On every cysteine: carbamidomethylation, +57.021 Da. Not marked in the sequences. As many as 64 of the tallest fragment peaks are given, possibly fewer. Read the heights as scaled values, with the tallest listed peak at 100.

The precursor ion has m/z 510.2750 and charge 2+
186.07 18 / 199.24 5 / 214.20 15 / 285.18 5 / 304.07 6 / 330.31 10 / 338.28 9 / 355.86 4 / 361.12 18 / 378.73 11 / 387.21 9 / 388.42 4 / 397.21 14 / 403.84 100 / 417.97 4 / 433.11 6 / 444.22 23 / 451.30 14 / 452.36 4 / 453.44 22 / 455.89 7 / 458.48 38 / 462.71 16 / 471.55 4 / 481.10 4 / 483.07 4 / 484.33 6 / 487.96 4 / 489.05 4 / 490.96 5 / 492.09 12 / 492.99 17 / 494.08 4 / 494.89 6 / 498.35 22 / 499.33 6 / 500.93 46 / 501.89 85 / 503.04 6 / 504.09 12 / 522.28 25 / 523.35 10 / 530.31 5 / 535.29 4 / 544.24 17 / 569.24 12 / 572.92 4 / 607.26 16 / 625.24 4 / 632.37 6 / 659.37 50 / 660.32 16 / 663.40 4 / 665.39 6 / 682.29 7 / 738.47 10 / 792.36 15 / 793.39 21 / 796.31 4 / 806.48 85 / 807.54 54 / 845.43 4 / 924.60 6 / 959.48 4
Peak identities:
y2 338.28
y3 451.30
y4 522.28
y5 659.37
y5²⁺ 330.31
y6 806.48
y6²⁺ 403.84
y7²⁺ 453.44
b2 214.20
b3 361.12
b4 498.35
b5 569.24
b6 682.29
b7 845.43
b6-NH3 665.39
a2 186.07
precursor-H2O²⁺ 500.93
y3 isotope 452.36
b4 isotope 499.33
y4 isotope 523.35
y5 isotope 660.32
y6 isotope 807.54
Rank 1: NVFHALYR
Confidence: very high
PTMs: none | Elemental formula: C48H70N14O11 | Precursor error: +0.6 ppm | Backbone bonds with an ion: 7 of 7 | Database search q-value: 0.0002

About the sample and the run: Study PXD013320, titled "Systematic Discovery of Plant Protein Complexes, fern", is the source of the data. The sample analysed here came from Ceratopteris richardii. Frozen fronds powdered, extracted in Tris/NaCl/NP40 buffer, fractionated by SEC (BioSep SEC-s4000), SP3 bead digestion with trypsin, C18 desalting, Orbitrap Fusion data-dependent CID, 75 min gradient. Experimental condition: run type: fraction series; material: frond extract; extract: native extract, size exclusion chromatography. Proteolytic enzyme: trypsin. Spectrometer: Orbitrap Fusion. Fragment m/z values are accurate only to about 0.5.